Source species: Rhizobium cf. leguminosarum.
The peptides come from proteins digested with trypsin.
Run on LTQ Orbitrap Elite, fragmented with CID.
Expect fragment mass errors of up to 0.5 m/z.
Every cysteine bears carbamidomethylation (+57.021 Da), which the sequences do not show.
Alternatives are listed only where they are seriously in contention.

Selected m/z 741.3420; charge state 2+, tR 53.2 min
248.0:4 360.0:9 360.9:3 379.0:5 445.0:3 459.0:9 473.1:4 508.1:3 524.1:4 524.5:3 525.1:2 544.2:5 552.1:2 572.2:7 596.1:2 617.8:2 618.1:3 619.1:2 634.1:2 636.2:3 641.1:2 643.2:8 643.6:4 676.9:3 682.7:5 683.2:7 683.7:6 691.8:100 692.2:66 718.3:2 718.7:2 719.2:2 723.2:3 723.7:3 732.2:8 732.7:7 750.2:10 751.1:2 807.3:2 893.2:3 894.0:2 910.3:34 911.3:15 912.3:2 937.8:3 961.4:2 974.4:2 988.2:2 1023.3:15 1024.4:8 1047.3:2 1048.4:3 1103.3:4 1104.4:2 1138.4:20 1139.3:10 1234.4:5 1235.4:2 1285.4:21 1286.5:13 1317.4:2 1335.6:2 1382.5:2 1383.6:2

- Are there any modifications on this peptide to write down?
  None to report.

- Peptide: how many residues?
  Number of residues: 12.

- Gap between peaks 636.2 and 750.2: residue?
  The difference is 114.0, which corresponds to asparagine (N), residue mass 114.0.

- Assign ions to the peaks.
  248.0 y2, 379.0 y3, 508.1 y4, 636.2 y5, 750.2 y6, 910.3 y7, 1023.3 y8, 1138.4 y9, 1285.4 y10, 643.2 y10^2, 691.8 y11^2, 459.0 b4, 572.2 b5, 974.4 b8, 1103.3 b9, 1234.4 b10, 1335.6 b11, 893.2 y7-17, 682.7 y11-18^2, 1317.4 b11-18, 544.2 a5, 751.1 y6+i, 911.3 y7+i, 1024.4 y8+i, 1104.4 b9+i, 1139.3 y9+i, 1235.4 b10+i, 1286.5 y10+i

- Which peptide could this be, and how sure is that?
    VPFDICNQEMTK [almost certain]

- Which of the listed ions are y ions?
  y2, y3, y4, y5, y6, y7, y8, y9, y10 and y11.